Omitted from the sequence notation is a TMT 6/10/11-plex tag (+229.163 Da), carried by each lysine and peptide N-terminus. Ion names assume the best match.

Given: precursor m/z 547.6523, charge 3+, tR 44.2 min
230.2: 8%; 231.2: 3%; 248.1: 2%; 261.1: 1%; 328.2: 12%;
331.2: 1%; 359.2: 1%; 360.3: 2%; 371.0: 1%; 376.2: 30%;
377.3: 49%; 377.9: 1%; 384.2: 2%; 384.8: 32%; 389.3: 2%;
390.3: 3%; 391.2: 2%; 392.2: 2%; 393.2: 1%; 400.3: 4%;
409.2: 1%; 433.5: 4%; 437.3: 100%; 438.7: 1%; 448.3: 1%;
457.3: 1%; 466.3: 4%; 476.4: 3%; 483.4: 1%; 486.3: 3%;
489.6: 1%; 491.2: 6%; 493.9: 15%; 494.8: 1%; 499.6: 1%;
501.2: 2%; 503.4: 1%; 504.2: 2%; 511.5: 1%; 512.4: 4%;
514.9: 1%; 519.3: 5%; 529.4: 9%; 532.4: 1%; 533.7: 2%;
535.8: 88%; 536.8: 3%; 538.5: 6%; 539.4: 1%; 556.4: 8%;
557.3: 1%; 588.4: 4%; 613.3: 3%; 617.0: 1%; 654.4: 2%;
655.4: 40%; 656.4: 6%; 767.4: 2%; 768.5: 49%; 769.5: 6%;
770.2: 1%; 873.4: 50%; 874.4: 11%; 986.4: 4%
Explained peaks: 377.3 = b5²⁺, 376.2 = y1, 491.2 = b7²⁺, 486.3 = y2-H2O
Peptide candidates:
1. DPPDVLDRQK (0.85)
Mods: only the fixed ones; Elemental formula: C66[13C]8H123N17[15N]2O22; Calculated monoisotopic mass: 1639.9299 Da; Intensity explained: 14%; Bond coverage: 3 of 9; Order not shown by the fragments: D1-V5, L6-D7, R8-Q9

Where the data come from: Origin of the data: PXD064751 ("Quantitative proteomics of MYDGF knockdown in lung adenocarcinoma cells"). Derived from Homo sapiens. For digestion, trypsin was used. The instrument in this experiment was Orbitrap Fusion Lumos; ions were fragmented by CID. Expect fragment mass errors of up to 0.5 m/z.